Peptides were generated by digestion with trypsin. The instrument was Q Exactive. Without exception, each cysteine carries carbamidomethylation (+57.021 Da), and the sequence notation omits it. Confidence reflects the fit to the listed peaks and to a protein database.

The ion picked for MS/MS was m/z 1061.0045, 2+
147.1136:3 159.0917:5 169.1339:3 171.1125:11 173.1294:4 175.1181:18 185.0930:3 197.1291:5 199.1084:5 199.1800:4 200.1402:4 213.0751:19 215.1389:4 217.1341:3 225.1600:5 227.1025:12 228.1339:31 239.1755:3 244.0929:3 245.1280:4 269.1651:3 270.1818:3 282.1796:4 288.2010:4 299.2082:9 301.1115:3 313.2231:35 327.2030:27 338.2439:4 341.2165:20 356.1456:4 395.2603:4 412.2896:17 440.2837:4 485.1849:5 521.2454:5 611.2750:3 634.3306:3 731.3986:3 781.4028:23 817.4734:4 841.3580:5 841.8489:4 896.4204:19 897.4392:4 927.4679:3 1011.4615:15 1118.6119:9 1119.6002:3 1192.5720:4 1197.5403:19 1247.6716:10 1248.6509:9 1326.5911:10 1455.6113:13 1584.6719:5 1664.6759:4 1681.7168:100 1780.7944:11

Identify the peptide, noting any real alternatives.
GIGIVPEEEWDDFLNTMR 0.99

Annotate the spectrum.
159.0917 -> imm. W, 169.1339 -> int VP-CO, 171.1125 -> b2, 175.1181 -> y1, 197.1291 -> int VP, 199.1084 -> int PE-CO, 200.1402 -> a3, 227.1025 -> int PE, 228.1339 -> b3, 270.1818 -> int GIV, 313.2231 -> a4, 341.2165 -> b4, 356.1456 -> int PEE, 412.2896 -> a5, 440.2837 -> b5, 485.1849 -> int PEEE, 521.2454 -> y4, 634.3306 -> y5, 781.4028 -> y6, 841.3580 -> y13^2+, 896.4204 -> y7, 1011.4615 -> y8, 1197.5403 -> y9, 1326.5911 -> y10, 1455.6113 -> y11, 1584.6719 -> y12, 1664.6759 -> y13-NH3, 1681.7168 -> y13, 1780.7944 -> y14